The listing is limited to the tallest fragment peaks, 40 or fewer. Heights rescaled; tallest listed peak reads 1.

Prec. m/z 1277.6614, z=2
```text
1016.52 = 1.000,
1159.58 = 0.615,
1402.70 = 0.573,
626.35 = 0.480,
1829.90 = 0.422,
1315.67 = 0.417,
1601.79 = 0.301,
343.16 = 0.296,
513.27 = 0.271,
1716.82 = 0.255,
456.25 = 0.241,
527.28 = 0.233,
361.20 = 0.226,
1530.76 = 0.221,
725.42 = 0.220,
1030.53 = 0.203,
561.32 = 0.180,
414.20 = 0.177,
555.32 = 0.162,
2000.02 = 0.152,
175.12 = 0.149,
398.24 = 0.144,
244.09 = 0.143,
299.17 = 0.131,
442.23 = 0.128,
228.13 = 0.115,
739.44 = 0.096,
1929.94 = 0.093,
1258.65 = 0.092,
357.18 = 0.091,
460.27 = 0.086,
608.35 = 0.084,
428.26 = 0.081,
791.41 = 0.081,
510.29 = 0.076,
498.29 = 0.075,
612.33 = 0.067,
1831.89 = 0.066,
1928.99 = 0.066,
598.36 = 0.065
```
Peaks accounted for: 175.12 -> y1; 361.20 -> y2; 460.27 -> y3; 561.32 -> y4; 791.41 -> y6; 1016.52 -> y8; 1159.58 -> y9; 1258.65 -> y10; 1315.67 -> y11; 1402.70 -> y12; 1530.76 -> y13; 1601.79 -> y14; 1716.82 -> y15; 1829.90 -> y16; 1928.99 -> y17; 2000.02 -> y18; 456.25 -> b5; 555.32 -> b6; 626.35 -> b7; 725.42 -> b8; 608.35 -> b7-H2O; 598.36 -> a7; 228.13 -> int. GAV; 244.09 -> int. DGA; 299.17 -> int. GAVA; 343.16 -> int. DGAV; 357.18 -> int. LDGA
Proposed sequence: VLDGAVAVLDAQSGVE(+14.02)PQTETVWR
Match confidence: fairly confident
Next best: none
Modified residues: methylation on E16
Explained intensity: 80%
Cleavages seen: 17 of 23
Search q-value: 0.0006
From protein: Elongation factor G (fusA, P80868)
Location: 98-121
Species: Bacillus subtilis
Observed mass: 2553.308 Da

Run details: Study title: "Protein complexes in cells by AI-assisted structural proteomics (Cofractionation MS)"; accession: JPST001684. In terms of species, the sample is from Bacillus subtilis subsp. subtilis str. 168. The sample: strain: 168. The protein sample was treated with trypsin for digestion. Analysis was carried out on Q Exactive.